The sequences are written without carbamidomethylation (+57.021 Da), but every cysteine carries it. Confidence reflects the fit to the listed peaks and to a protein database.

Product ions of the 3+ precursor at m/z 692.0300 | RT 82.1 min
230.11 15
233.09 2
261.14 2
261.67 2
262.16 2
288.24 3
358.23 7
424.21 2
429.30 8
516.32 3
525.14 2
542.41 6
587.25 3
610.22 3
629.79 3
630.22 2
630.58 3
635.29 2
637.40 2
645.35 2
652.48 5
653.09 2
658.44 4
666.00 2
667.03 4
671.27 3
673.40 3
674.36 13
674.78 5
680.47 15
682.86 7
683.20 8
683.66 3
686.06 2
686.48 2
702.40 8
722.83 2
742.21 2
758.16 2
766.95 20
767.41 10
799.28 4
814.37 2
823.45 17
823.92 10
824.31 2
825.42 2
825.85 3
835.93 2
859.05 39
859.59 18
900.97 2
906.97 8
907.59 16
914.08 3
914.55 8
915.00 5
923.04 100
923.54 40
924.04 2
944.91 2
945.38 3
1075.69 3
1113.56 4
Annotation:
923.04,y16 2+
859.05,y15 2+
766.95,y13 2+
823.45,y14 2+
230.11,b2
429.30,b4
702.40,y12 2+
358.23,b3
542.41,b5
667.03,y11 2+
671.27,b6
516.32,y4-NH3
630.22,y5
Best hit: TQQAIEAIYQGLKPQEEK (near certain)
Mods: none | Elemental formula: C91H148N24O31 | Explained intensity: 47% | Protein match: Acetolactate synthase (AB1Y20_005076, A0AB34J562) | Protein positions: 409-426 | Protein's organism: Prymnesium parvum | Neutral mass: 2073.068 Da | Residues the ladder does not order: T1-Q2, I8-K13, P14-K18

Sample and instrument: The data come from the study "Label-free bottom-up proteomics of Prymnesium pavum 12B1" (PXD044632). Species of origin: Prymnesium parvum. The sample: strain: 12B1; material: lyophilized cell pellet; extract: tryptic peptides (urea/SDS lysate). Proteolysis was carried out with trypsin. Fragment spectra were generated by CID and measured on Orbitrap Fusion. Low-resolution MS/MS; allow 0.5 m/z on fragment masses.